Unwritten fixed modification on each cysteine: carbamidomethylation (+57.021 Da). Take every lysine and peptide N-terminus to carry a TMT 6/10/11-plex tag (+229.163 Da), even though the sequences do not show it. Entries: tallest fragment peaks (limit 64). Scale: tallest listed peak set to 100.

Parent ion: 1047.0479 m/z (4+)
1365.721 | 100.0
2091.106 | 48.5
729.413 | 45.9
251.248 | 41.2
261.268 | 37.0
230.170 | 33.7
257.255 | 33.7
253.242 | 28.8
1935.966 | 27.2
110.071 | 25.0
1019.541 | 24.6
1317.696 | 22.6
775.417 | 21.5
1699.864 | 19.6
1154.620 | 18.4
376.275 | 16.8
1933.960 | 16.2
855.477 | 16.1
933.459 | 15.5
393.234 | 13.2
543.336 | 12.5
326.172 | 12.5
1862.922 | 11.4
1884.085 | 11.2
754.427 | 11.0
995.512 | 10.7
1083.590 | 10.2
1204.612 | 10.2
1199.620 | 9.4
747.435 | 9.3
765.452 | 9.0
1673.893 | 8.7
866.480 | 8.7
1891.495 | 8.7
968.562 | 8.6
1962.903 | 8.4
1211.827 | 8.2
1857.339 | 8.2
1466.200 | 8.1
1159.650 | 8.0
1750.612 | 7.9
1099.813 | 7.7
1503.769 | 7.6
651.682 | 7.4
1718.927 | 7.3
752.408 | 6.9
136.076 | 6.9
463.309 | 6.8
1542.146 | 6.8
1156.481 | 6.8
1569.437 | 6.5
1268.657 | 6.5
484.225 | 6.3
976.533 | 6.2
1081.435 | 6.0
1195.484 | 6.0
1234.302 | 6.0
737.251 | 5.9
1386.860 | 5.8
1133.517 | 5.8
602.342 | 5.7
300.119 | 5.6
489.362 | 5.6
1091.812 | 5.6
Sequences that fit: {"IAEWHEYINALAPSDTPEVFGLHPNADITYQSK": "90%"}
Molecular formula: C186[13C]8H288N44[15N]2O57
Calculated monoisotopic mass: 4184.1261 Da
Backbone bonds with an ion: 13 of 32
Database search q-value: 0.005
From protein: Dynein heavy chain, axonemal (MGAL_10B002493, A0A8B6FN07)
Protein positions: 3636-3668
Taxon: Mytilus galloprovincialis
Measured neutral mass: 4184.162 Da
Assigned peaks:
y1	376.275
y2	463.309
y4	754.427
y5	855.477
y6	968.562
y7	1083.590
y8	1154.620
y9	1268.657
y10	1365.721
b3	543.336
b4	729.413
b5	866.480
b6	995.512
internal-PSD	300.119
internal-PEV	326.172
immonium H	110.071
immonium Y	136.076
whole tag	230.170

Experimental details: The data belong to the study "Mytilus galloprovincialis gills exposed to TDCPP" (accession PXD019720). The material is from Mytilus galloprovincialis. The sample: run type: fraction series; material: gills; mixed conditions: control, solvent control (acetone) and TDCPP 10 µg/L at 7 and 28 days; extract: high pH reversed-phase peptide fraction; fraction: fraction 7. The digesting enzyme was trypsin. The instrument in this experiment was LTQ Orbitrap Elite.